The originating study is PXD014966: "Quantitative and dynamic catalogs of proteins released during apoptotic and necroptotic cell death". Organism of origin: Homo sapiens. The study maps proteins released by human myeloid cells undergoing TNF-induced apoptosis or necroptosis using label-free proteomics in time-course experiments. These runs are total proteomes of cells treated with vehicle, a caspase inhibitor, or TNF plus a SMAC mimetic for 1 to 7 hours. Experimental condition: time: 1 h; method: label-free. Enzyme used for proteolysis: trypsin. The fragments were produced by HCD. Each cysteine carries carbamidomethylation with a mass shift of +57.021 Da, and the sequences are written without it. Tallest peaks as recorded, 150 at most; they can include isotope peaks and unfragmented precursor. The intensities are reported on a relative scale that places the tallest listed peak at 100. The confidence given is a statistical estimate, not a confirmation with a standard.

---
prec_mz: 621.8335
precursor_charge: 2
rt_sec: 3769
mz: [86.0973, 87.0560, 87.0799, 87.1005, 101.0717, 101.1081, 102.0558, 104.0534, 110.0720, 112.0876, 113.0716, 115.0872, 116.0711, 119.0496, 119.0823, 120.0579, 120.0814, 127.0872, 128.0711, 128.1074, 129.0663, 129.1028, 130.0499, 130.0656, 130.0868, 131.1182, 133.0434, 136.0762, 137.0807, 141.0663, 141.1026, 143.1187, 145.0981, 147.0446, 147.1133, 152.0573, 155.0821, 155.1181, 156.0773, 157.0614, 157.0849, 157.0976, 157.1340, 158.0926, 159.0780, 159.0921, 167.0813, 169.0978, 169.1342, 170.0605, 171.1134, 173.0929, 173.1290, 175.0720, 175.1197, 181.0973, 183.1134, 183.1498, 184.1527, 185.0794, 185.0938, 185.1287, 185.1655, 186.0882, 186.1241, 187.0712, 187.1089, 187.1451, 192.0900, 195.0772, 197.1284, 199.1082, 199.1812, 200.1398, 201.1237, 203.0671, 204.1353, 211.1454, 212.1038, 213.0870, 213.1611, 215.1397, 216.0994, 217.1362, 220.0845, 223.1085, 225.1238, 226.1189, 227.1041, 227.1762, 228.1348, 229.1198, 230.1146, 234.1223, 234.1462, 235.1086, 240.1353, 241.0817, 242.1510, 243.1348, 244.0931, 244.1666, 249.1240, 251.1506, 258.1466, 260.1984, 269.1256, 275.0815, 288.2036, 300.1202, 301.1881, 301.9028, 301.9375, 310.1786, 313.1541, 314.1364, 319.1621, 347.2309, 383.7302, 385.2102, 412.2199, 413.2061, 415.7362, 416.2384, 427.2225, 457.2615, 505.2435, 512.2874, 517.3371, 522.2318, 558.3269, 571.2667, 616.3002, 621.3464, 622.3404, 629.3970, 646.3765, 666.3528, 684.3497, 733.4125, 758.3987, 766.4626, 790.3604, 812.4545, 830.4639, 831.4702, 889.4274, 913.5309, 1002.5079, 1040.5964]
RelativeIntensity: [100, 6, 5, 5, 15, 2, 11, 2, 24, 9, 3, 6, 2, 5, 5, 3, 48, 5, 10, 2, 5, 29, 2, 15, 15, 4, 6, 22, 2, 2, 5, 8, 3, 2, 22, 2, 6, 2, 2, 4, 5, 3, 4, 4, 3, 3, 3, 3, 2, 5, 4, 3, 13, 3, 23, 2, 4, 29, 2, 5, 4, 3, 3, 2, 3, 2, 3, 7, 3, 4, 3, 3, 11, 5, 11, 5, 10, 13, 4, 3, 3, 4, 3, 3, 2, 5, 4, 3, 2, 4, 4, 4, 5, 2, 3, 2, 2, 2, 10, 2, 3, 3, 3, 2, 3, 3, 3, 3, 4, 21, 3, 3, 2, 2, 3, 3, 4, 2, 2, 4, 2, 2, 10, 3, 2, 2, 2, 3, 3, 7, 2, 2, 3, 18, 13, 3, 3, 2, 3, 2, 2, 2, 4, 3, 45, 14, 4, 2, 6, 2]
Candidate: SDPIPSELGSLK
ID confidence: very strong, 99%
Chemical formula: C54H91N13O20
Calculated mass: 1241.6503 Da
Backbone bonds with an ion: 9 of 11
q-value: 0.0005
Precursor neutral mass: 1241.652 Da
Marked peaks:
| m/z | ion |
|---|---|
| 147.1133 | y1 |
| 260.1984 | y2 |
| 347.2309 | y3 |
| 517.3371 | y5 |
| 646.3765 | y6 |
| 733.4125 | y7 |
| 830.4639 | y8 |
| 415.7362 | y8^2 |
| 1040.5964 | y10 |
| 203.0671 | b2 |
| 300.1202 | b3 |
| 413.2061 | b4 |
| 129.1028 | y1-18 |
| 130.0868 | y1-17 |
| 812.4545 | y8-18 |
| 512.2874 | y10-17^2 |
| 175.0720 | a2 |
| 385.2102 | a4 |
| 240.1353 | int(LGS-18) |
| 258.1466 | int(LGS) |
| 314.1364 | int(PSE) |
| 427.2225 | int(IPSE) |
| 86.0973 | imm L/I |
| 101.1081 | imm K |
| 102.0558 | imm E |
| 87.1005 | imm L/I isotope |
| 416.2384 | y8^2 isotope |
| 831.4702 | y8 isotope |